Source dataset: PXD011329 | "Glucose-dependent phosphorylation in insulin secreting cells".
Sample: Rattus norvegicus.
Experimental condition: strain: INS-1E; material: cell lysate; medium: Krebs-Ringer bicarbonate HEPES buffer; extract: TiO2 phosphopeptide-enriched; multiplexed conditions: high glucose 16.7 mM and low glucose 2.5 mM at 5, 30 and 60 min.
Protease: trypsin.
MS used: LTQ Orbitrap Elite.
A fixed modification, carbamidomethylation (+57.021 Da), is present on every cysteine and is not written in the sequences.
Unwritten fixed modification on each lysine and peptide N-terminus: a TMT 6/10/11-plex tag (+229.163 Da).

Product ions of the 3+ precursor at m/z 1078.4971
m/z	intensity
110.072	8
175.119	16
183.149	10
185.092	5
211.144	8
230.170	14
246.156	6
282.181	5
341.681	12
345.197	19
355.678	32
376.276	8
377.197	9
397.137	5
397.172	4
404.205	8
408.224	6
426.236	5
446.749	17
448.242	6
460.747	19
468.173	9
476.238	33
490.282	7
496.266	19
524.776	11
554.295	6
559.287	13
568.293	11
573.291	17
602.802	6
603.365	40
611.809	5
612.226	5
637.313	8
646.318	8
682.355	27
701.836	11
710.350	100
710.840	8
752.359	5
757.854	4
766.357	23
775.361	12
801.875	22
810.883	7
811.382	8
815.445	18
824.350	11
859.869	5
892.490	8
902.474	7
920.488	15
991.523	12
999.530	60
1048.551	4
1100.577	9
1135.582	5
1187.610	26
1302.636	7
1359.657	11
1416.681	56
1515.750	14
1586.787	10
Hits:
#1 DMPHPLAGSS[Phospho]SEEAVGGDSTPSPDLLMAR (50%)
#2 DMPHPLAGSSS[Phospho]EEAVGGDSTPSPDLLMAR (40%)
#3 DMPHPLAGS[Phospho]SSEEAVGGDSTPSPDLLMAR (5%)
The fragments leave the site open.
Protein: Sorting nexin-30 (Snx30, A0A0G2JUF2)
Species: Rattus norvegicus
Measured neutral mass: 3232.469 Da
Matched peaks, taking the likeliest candidate:
y1 175.12
y2 246.16
y3 377.20
y4 490.28
y5 603.37
y7 815.45
y7²⁺ 408.22
y8 902.47
y9 999.53
y10 1100.58
y11 1187.61
y12 1302.64
y13 1359.66
y14 1416.68
y15 1515.75
y16 1586.79
b1 345.20
b2 476.24
b3 573.29
b4 710.35
b4²⁺ 355.68
b5²⁺ 404.21
b6 920.49
b6²⁺ 460.75
b7 991.52
b7²⁺ 496.27
b8 1048.55
b8²⁺ 524.78
b9 1135.58
b9²⁺ 568.29
b13²⁺ 824.35
b14²⁺ 859.87
b9-H2O²⁺ 559.29
b10-H3PO4²⁺ 602.80
b11-H3PO4²⁺ 646.32
b12-H3PO4²⁺ 710.84
b13-H3PO4²⁺ 775.36
b14-H3PO4²⁺ 810.88
a2 448.24
a4 682.36
a6 892.49
int PL-CO 183.15
int PS 185.09
int PL 211.14
int PLA 282.18
int PSPD 397.17
int PLAGS 426.24
imm. H 110.07
whole tag 230.17
b14-H3PO4²⁺ 13C 811.38